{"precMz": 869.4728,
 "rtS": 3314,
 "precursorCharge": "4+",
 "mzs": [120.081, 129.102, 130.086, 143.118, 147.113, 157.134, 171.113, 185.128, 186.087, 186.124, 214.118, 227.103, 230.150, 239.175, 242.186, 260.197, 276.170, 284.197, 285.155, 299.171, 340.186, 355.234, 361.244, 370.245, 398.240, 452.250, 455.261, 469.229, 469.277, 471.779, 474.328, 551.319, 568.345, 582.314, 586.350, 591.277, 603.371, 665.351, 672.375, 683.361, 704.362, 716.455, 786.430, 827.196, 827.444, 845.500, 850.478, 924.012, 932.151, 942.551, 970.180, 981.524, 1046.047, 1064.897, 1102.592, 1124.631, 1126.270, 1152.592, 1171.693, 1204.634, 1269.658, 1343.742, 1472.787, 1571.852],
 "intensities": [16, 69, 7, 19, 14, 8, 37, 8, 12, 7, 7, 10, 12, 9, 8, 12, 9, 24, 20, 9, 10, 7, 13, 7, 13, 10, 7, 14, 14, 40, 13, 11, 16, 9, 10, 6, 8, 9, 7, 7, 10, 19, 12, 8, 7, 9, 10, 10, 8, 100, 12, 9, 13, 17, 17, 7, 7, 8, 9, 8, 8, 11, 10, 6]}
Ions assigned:
y1: 147.113
y2: 260.197
y3: 361.244
y4: 474.328
y5: 603.371
y6: 716.455
y7: 845.500
y8: 942.551
y8^2: 471.779
y10: 1171.693
y10^2: 586.350
y12: 1343.742
y12^2: 672.375
y13: 1472.787
y14: 1571.852
y14^2: 786.430
y15^2: 850.478
y16^2: 924.012
y17^2: 981.524
y18^2: 1046.047
y19^2: 1102.592
y21^2: 1204.634
y24^3: 932.151
b2: 171.113
b3: 284.197
b4: 355.234
b5: 469.277
b6: 568.345
b11: 1124.631
b21^2: 1152.592
y1-H2O: 129.102
y1-NH3: 130.086
y2-H2O: 242.186
b5-NH3: 452.250
b6-NH3: 551.319
a2: 143.118
internal-AI-CO: 157.134
internal-AI: 185.128
internal-AN: 186.087
internal-NV-CO: 186.124
internal-NV: 214.118
internal-PE: 227.103
internal-TK: 230.150
internal-FK: 276.170
internal-ANV: 285.155
internal-IAN: 299.171
internal-PEL: 340.186
internal-IANV: 398.240
internal-PELE: 469.229
internal-PELEL: 582.314
internal-PELELT: 683.361
imm F: 120.081
Proposed peptides:
1. VAIANVLKEEGFIEDFKVEGDTKPELELTLK (confidence 0.99)
Mods: none
Precursor error: +2.2 ppm
Bonds covered: 25 of 30
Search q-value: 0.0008
Protein: Small ribosomal subunit protein uS8 (rpsH, P0A7W9)
Location: 34-64
Precursor neutral mass: 3473.862 Da
Order not fixed by the main ion series: V1-A2, K8-E10, G20-D21, T22-K23

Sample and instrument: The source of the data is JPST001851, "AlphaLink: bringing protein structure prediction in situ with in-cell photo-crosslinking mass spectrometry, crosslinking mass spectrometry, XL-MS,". The analysed material came from Escherichia coli. Experimental condition: run type: fraction series; strain: K12; material: cells; treatment: photo-leucine labelling and in-cell UV crosslinking; dose: 0.75 mM photo-leucine; time: 22 h growth; medium: M9 minimal medium with 0.2% glucose; extract: membrane fraction, crosslinked peptides enriched by SCX and SEC; fraction: SCX20_SEC6. Proteins were cut into peptides with trypsin. MS used: Orbitrap Fusion Lumos.